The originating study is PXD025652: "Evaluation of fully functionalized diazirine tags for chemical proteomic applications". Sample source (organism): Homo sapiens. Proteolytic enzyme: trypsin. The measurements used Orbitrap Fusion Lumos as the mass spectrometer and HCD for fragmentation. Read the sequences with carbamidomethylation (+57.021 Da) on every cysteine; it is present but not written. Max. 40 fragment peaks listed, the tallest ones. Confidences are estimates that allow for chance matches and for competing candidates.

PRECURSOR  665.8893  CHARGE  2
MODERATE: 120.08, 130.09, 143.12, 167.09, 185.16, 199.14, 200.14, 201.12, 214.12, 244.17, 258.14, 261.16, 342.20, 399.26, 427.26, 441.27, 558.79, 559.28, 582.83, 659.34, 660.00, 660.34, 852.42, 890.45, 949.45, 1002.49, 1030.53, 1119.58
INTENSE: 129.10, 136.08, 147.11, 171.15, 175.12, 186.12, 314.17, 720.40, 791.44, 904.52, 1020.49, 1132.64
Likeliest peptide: VVDLLAPYAKGGK
Confidence: very high, 99%
Modified residues: none
Chemical formula: C62H103N15O17
Theoretical neutral mass: 1329.7656 Da
Precursor error: -1.2 ppm
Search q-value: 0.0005
Observed mass: 1329.764 Da
Peak annotations: 129.10 y1-H2O, 130.09 y1-NH3, 136.08 immonium Y, 147.11 y1, 171.15 a2, 186.12 y2-H2O, 199.14 b2, 200.14 int. AK, 261.16 y3, 314.17 b3, 342.20 int. DLL, 399.26 a4, 427.26 b4, 441.27 int. VDLL, 720.40 y7, 791.44 y8, 904.52 y9, 1132.64 y11